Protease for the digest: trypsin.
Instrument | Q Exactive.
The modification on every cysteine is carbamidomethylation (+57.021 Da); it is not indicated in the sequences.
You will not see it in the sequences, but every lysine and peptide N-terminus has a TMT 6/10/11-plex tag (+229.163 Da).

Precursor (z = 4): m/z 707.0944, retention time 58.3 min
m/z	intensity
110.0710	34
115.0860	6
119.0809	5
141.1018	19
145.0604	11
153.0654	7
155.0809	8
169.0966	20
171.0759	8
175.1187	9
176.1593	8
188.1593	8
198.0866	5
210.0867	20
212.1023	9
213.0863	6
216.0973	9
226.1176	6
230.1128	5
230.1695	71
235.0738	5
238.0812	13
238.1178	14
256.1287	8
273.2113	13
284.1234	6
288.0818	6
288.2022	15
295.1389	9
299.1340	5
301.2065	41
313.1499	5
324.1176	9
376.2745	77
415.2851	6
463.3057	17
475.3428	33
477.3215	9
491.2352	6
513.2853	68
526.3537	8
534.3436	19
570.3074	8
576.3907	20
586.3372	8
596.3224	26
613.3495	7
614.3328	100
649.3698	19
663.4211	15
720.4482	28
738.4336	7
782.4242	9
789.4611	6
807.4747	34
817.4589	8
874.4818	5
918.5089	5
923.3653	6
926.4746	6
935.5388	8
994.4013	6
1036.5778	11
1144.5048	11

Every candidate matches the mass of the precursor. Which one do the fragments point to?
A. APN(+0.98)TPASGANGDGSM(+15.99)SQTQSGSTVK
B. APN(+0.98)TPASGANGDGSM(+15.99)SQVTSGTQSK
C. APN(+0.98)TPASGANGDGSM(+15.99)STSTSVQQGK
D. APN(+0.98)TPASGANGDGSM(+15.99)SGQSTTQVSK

A = APN(+0.98)TPASGANGDGSM(+15.99)SQTQSGSTVK. Count the b and y ions that match: 13 for A, 8 for B, 6 for C and 7 for D.

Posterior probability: 0.98
Peak assignments:
376.27 y1
475.34 y2
576.39 y3
663.42 y4
720.45 y5
807.47 y6
935.54 y7
1036.58 y8
301.21 b1
513.29 b3
614.33 b4
782.42 b6
926.47 b8
789.46 y6-18
918.51 y7-17
596.32 b4-18
273.21 a1
586.34 a4
141.10 int. PA-28
145.06 int. SG
169.10 int. PA
198.09 int. SQ-18
212.10 int. QT-18
213.09 int. PN(+0.98)
216.10 int. SQ
230.11 int. QT
235.07 int. SM(+15.99)
238.12 int. PAS-18
256.13 int. PAS
313.15 int. PASG
230.17 cleaved tag